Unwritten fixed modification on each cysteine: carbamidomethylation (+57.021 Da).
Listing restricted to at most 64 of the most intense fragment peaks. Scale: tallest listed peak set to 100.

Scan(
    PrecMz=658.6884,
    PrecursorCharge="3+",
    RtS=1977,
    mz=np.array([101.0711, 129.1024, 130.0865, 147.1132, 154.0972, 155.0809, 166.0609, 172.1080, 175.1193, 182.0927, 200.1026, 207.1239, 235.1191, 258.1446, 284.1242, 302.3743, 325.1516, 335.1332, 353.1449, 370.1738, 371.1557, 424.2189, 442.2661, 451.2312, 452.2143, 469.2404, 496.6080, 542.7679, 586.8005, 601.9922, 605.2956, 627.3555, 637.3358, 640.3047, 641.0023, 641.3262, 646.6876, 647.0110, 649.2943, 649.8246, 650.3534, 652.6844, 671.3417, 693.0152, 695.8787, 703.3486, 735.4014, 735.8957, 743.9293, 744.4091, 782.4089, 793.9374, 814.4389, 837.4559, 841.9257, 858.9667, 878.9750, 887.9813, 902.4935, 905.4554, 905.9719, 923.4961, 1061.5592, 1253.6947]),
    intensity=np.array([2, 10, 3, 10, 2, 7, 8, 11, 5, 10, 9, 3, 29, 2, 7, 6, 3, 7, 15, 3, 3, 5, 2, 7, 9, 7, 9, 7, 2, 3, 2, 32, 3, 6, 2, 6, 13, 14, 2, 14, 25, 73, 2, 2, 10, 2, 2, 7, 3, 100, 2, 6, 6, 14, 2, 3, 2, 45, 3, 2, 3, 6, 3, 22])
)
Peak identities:
  147.11 y1
  814.44 y7
  1253.69 y11
  627.36 y11++
  695.88 y12++
  744.41 y13++
  793.94 y14++
  837.46 y15++
  887.98 y16++
  923.50 y17++
  200.10 b2
  129.10 y1-H2O
  130.09 y1-NH3
  258.14 y2-NH3
  735.40 y13-H2O++
  735.90 y13-NH3++
  878.98 y16-H2O++
  182.09 b2-H2O
  284.12 b3-NH3
  370.17 b4-H2O
  371.16 b4-NH3
  469.24 b5-H2O
  703.35 b7-H2O
  841.93 b16-NH3++
  905.97 b17-NH3++
  101.07 a1
  172.11 a2
  652.68 prec-H2O+++
  207.12 internal PH-CO
  235.12 internal PH
Top candidate: QATSVPHPVSRPLNNTQK
Certainty: 0.99
Calculated mass: 1973.0443 Da; Mass error: -0.5 ppm; Bonds covered: 9 of 17; From protein: Aurora kinase A (AURKA, O14965); Species: Homo sapiens; Neutral mass: 1973.043 Da; Order not fixed by the main ion series: P8-R11, P12-Q17

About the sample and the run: The sample was obtained from Homo sapiens. Experimental condition: material: cultured breast cancer cells. Fragmentation | HCD.